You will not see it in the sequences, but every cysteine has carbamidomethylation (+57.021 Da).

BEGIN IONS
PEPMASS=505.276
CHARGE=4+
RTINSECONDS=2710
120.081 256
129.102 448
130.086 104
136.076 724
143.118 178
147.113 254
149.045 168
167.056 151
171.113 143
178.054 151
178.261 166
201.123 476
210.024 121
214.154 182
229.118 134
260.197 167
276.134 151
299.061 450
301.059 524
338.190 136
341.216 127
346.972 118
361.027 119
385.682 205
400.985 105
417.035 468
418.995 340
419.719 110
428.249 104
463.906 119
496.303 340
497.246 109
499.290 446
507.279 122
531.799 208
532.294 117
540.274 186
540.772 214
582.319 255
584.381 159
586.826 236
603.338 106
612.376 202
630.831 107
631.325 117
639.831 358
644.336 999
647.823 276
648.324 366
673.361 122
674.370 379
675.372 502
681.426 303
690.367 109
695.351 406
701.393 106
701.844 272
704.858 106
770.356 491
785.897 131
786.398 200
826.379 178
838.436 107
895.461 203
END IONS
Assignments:
  129.102 y(1)-H2O
  130.086 y(1)-NH3
  147.113 y(1)
  260.197 y(2)
  419.719 b(8)-NH3++
  428.249 b(4)
  499.290 b(5)
  507.279 y(13)+++
  531.799 y(9)++
  582.319 y(10)++
  584.381 a(6)
  612.376 b(6)
  630.831 y(11)-H2O++
  631.325 y(11)-NH3++
  639.831 y(11)++
  695.351 y(12)-NH3++
  838.436 b(8)-NH3
Candidate: AKLDALQDTGMNHHLLLK
Confidence: 90%
Formula: C88H148N26O26S
Calculated mass: 2017.0779 Da
Taxon: Mus musculus
Precursor neutral mass: 2017.075 Da

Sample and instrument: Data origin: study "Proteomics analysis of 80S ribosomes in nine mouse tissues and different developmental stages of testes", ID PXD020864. In terms of species, the sample is from Mus musculus. Sample conditions: material: kidney; time: adult; extract: 80S ribosome (monosome) proteins. The digesting enzyme was trypsin. Instrument used: Orbitrap Fusion Lumos. Fragmentation used: HCD.